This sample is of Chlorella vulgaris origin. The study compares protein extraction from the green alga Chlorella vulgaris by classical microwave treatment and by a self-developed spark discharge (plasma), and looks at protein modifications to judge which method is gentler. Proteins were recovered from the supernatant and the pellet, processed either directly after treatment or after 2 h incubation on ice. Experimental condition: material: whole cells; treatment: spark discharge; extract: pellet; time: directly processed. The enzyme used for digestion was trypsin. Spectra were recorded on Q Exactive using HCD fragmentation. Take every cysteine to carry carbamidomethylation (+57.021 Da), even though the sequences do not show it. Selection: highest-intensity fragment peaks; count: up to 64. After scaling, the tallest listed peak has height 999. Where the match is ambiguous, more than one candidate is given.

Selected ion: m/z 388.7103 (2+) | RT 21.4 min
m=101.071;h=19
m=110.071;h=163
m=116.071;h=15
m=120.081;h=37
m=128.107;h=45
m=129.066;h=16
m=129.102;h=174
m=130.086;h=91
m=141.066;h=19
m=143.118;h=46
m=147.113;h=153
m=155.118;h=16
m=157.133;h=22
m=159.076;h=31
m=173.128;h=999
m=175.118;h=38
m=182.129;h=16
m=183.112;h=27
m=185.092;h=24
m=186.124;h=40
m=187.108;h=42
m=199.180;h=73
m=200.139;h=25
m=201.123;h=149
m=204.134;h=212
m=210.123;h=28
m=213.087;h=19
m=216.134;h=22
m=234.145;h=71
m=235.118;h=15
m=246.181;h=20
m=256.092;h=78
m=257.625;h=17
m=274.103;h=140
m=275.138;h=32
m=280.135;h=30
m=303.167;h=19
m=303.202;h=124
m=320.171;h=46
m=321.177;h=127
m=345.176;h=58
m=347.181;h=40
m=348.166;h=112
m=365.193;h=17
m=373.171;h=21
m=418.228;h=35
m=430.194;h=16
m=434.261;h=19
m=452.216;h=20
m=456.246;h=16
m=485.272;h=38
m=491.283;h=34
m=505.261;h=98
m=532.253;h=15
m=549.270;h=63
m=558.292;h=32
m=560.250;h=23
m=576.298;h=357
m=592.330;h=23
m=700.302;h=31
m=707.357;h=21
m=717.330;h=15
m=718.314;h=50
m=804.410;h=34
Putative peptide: SLASDVGK, confident
Molecular formula: C32H57N9O13 | Monoisotopic mass: 775.4076 Da | Precursor error: -2.0 ppm | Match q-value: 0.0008 | Species: Chlorella vulgaris | Precursor neutral mass: 775.406 Da | Residues the ladder does not order: S1-L2
Ions assigned: 129.10 = y1-H2O | 130.09 = y1-NH3 | 141.07 = AS-H2O internal | 147.11 = y1 | 159.08 = AS internal | 173.13 = a2 | 183.11 = b2-H2O | 186.12 = y2-H2O | 187.11 = y2-NH3 | 201.12 = b2 | 204.13 = y2 | 256.09 = ASD-H2O internal | 274.10 = ASD internal | 303.20 = y3 | 373.17 = ASDV internal | 418.23 = y4 | 505.26 = y5 | 558.29 = y6-H2O | 576.30 = y6